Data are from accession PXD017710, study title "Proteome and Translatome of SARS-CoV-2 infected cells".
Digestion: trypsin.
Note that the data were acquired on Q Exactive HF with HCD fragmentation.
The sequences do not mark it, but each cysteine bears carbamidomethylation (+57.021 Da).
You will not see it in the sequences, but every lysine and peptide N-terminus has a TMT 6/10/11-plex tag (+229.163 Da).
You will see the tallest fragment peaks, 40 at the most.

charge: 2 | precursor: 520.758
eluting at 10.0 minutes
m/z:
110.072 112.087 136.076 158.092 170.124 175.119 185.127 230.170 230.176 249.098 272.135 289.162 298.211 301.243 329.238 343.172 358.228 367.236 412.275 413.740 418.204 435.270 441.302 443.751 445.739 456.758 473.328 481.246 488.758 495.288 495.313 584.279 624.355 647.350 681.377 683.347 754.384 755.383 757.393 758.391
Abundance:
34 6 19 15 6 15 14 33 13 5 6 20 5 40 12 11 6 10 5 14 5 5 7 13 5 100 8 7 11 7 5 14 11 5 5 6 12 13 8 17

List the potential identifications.
- VM[Oxidation]M[Oxidation]EGGR	secure

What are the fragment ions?
R-NH3 immonium 112.087, y1-NH3 158.092, y1 175.119, cleaved tag 230.170, y3-NH3 272.135, y3 289.162, a1 301.243, b1 329.238, b2-CH4SO 412.275, y4 418.204, precursor-CH4SO++ 488.758

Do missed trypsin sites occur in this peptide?
None present.